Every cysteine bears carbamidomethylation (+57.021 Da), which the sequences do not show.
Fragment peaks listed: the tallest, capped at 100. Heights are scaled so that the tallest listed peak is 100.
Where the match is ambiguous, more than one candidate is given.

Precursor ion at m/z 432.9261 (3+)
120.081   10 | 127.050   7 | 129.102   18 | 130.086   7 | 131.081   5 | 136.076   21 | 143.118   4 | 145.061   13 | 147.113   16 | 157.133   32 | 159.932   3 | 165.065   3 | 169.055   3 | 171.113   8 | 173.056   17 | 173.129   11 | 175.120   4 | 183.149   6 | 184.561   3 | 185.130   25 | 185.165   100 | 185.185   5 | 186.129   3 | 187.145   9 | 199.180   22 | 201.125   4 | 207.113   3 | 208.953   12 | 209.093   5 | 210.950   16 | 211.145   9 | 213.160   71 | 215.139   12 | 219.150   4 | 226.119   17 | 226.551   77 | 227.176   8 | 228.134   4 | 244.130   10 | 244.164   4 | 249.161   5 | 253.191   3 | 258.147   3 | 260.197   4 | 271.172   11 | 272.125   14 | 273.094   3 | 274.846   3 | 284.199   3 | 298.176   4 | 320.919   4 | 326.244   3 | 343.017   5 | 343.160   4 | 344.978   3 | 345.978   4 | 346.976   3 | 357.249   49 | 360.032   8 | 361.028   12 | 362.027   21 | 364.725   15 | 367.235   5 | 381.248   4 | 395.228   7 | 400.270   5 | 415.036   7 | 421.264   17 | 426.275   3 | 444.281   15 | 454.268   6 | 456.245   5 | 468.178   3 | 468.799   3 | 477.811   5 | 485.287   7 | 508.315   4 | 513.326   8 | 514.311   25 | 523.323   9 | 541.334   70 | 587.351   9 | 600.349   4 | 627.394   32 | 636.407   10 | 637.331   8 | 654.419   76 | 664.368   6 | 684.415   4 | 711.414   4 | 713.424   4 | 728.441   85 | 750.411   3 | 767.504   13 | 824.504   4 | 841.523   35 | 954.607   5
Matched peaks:
y1 +K 147.113
y2 +P 244.164
y3 +R 400.270
y4 +N 514.311
y5 +L 627.394
y6 +T 728.441
y6++ 364.725
y7 +I 841.523
y7++ 421.264
y8 +L 954.607
y8++ 477.811
y9++ +A 513.326
b2 +DG 173.056
b3 +V 272.125
b4 +A 343.160
b5 +L 456.245
y1-H2O 129.102
y1-NH3 130.086
y6-NH3 711.414
y7-NH3 824.504
y8-H2O++ 468.799
a2 145.061
a3 244.130
int GVA 228.134
int VAL 284.199
int TLNR 485.287
Top hit: DGVALITLNRPK
Confidence: very strong, 99%
Monoisotopic mass: 1295.7561 Da | Explained intensity: 28% | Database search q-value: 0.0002 | From protein: Probable enoyl-CoA hydratase, mitochondrial (FOMPIDRAFT_1026546, S8F3B0) | Neutral mass: 1295.756 Da | Stretches of unproven order: D1-G2

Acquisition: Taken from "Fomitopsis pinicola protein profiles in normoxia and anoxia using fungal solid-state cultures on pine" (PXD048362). Sampled organism(s): Fomitopsis pinicola. The proteins were cleaved with trypsin. Measured on Orbitrap Exploris 480.